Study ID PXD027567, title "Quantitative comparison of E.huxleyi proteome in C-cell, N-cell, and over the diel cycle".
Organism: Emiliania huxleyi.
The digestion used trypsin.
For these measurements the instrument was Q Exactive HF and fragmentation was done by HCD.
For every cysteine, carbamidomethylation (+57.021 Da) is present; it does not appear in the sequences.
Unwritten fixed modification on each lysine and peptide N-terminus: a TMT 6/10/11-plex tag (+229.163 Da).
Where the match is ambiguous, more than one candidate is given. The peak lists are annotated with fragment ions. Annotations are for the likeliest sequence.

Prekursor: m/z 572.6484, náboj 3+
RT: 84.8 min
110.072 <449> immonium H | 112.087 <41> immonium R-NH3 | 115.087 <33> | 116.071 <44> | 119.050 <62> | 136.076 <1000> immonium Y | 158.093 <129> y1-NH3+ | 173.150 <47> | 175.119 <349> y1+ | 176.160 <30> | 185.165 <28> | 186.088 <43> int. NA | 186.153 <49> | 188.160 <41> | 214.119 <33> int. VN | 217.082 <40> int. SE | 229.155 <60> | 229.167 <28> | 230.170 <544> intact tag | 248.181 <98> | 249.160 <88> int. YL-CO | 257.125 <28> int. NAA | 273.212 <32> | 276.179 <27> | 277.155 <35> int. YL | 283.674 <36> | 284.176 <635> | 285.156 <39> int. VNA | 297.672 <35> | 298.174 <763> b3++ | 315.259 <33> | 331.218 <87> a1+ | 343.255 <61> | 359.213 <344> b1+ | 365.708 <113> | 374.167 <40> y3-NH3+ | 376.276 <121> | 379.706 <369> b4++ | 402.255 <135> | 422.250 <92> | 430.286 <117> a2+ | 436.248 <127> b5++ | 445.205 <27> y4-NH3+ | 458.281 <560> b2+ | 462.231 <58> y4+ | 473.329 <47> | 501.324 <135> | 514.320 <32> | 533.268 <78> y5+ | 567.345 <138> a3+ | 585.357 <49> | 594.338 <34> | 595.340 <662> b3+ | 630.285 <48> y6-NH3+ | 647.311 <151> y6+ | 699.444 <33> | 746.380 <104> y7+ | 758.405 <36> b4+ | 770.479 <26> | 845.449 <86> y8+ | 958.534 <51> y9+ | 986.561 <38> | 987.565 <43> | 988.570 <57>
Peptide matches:
- EVHYLVVNAASER - 99%
Precursor mass error: +1.7 ppm | Explained intensity: 74%